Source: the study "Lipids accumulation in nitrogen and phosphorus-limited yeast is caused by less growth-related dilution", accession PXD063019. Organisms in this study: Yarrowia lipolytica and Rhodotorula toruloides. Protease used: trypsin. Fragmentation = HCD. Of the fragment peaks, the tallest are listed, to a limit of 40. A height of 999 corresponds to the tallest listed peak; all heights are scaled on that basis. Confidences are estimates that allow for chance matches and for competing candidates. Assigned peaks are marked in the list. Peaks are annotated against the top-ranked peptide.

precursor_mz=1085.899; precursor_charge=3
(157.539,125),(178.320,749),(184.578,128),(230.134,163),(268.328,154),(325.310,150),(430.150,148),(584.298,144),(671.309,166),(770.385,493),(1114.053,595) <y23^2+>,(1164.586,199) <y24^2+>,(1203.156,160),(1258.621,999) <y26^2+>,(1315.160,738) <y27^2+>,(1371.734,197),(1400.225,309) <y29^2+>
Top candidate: TIELGIISTTPTEEGVATTGHGTGLSGAPGFRK
P(correct): 60%